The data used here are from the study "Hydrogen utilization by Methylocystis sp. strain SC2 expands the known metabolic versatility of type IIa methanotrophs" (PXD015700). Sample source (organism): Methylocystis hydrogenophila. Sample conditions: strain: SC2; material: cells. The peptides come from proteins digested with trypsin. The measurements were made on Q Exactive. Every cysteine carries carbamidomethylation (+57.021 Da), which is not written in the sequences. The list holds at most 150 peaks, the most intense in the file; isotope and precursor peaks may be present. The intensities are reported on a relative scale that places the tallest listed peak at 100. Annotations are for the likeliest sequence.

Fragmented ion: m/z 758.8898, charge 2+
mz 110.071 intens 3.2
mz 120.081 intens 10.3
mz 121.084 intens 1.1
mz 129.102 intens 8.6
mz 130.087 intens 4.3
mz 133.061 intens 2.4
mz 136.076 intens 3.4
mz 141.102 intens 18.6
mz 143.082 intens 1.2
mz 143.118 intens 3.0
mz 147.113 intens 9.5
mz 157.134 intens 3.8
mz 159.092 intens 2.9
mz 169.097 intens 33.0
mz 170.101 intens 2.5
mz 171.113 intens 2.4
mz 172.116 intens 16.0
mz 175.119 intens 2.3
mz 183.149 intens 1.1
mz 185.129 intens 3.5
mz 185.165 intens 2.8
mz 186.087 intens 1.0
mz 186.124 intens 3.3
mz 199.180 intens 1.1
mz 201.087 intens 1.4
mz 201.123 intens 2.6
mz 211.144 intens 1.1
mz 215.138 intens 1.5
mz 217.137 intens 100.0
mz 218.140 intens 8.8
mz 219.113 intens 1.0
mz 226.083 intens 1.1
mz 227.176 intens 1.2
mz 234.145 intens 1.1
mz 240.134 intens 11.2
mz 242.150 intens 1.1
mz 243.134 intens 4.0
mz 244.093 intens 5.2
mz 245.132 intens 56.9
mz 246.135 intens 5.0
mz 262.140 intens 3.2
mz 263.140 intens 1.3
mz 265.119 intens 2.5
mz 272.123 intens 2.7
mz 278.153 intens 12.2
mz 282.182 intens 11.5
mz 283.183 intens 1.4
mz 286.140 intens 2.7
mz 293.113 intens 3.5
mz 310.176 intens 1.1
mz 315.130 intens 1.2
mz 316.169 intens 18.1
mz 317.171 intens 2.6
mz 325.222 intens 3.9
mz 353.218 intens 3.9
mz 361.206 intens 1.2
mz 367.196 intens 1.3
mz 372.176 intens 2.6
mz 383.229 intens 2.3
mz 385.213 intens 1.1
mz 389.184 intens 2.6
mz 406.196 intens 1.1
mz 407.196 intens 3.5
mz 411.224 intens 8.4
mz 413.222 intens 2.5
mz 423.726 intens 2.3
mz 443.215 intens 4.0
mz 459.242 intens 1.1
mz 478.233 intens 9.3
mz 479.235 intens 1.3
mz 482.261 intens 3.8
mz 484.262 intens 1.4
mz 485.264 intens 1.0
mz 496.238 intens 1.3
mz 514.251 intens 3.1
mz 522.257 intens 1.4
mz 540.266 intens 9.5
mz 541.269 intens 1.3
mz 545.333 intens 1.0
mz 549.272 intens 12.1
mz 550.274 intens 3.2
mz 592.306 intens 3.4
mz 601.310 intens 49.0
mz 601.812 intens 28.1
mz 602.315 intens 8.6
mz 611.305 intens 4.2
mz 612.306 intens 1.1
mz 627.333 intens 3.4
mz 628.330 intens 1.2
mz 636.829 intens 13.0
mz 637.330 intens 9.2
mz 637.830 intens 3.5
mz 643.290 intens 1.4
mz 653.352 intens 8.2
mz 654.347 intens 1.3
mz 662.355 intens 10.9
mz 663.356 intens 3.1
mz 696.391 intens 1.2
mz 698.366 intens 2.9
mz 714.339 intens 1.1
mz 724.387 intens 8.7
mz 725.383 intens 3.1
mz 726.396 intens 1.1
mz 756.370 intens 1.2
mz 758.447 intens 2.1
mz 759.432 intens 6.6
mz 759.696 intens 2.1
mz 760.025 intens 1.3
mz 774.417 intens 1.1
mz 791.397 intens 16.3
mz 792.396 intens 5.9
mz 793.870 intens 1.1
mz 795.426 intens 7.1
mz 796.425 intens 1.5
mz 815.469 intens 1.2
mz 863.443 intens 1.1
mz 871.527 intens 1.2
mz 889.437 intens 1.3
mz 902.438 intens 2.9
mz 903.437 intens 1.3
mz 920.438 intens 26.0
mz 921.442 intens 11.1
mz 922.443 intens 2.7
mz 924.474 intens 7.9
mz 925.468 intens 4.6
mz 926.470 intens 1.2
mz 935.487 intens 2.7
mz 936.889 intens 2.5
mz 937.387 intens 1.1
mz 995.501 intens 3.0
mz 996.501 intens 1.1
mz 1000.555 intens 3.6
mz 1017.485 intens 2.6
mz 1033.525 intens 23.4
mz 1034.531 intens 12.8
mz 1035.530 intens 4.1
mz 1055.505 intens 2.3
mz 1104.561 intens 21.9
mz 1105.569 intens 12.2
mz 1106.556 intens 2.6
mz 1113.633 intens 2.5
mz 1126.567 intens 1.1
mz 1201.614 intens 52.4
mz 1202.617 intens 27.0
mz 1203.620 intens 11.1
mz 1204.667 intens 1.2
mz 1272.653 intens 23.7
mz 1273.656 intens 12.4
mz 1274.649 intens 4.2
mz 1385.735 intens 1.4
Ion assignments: y1 +K at 147.113, y2 +M at 278.153, y3 +E at 407.196, y4 +A at 478.233, y5 +A at 549.272, y6 +I at 662.355, y7 +E at 791.397, y8 +E at 920.438, y9 +L at 1033.525, y10 +A at 1104.561, y11 +P at 1201.614, y11(2+) at 601.310, y12 +A at 1272.653, y12(2+) at 636.829, y13 +I at 1385.735, b2 +MI at 245.132, b3 +A at 316.169, b4 +P at 413.222, b5 +A at 484.262, y1-H2O at 129.102, y1-NH3 at 130.087, y3-H2O at 389.184, y8-H2O at 902.438, y11-H2O(2+) at 592.306, a2 at 217.137, int AP-CO at 141.102, int AA at 143.082, int IA-CO at 157.134, int AP at 169.097, int IA at 185.129, int AE at 201.087, int LE-CO at 215.138, int APA at 240.134, int LE at 243.134, int AAE at 272.123, int IAP at 282.182, int IAPA at 353.218, int LEE at 372.176, int PALE at 411.224, int ALEE at 443.215, int LEEI at 485.264, int PALEE at 540.266, int PALEEI at 653.352, int AP M+1 at 170.101, a2 M+1 at 218.140, b2 M+1 at 246.135, int IAP M+1 at 283.183, b3 M+1 at 317.171, y4 M+1 at 479.235, int PALEE M+1 at 541.269, y5 M+1 at 550.274, y11(2+) M+1 at 601.812, y11(2+) M+2 at 602.315, y12(2+) M+1 at 637.330, y12(2+) M+2 at 637.830, y6 M+1 at 663.356, y7 M+1 at 792.396, y8-H2O M+1 at 903.437, y8 M+1 at 921.442, y8 M+2 at 922.443, y9 M+1 at 1034.531, y9 M+2 at 1035.530, y10 M+1 at 1105.569, y11 M+1 at 1202.617, y11 M+2 at 1203.620, y12 M+1 at 1273.656, y12 M+2 at 1274.649
Potential peptides:
  MIAPALEEIAAEMK: 99%
Mods: none | Elemental formula: C66H113N15O21S2 | Calculated monoisotopic mass: 1515.7677 Da | Bond coverage: 13 of 13 | Observed mass: 1515.765 Da | Stretches of unproven order: none